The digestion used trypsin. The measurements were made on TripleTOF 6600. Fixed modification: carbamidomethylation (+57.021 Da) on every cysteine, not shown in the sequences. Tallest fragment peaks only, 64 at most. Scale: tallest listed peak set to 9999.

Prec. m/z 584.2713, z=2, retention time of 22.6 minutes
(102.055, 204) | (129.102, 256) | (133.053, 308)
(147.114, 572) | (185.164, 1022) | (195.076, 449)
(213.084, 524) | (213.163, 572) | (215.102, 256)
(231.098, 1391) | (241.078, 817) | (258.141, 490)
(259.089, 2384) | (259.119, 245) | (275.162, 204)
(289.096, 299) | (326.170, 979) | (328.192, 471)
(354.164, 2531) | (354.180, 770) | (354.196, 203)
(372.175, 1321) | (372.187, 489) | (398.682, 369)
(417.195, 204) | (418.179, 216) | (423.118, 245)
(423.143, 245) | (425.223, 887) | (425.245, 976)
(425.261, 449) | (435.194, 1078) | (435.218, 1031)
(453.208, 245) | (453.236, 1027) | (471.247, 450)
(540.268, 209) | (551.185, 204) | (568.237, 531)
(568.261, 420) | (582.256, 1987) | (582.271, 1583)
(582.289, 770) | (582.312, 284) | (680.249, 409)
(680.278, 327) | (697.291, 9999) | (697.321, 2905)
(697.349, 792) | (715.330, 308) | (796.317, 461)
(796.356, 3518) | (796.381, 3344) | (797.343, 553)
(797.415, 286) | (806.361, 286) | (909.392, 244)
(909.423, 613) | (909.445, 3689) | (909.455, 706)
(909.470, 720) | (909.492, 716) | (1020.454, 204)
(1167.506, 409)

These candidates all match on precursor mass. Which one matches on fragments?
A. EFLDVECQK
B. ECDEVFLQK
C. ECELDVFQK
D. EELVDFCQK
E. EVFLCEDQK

D, EELVDFCQK. Series b and y, matched ions: 2 for A, 1 for B, 1 for C, 10 for D and 1 for E.

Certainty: very high, 99%
Matched peaks:
* 102.055 = a1
* 129.102 = y1-H2O
* 147.114 = y1
* 215.102 = internal VD
* 231.098 = a2
* 241.078 = b2-H2O
* 258.141 = y2-NH3
* 259.089 = b2
* 289.096 = internal CQ
* 354.164 = b3-H2O
* 372.175 = b3
* 398.682 = y6++
* 418.179 = y3-NH3
* 435.194 = y3
* 453.236 = b4-H2O
* 471.247 = b4
* 551.185 = internal DFCQ
* 568.261 = b5-H2O
* 582.271 = y4
* 680.278 = y5-NH3
* 697.291 = y5
* 715.330 = b6-H2O
* 796.356 = y6
* 909.455 = y7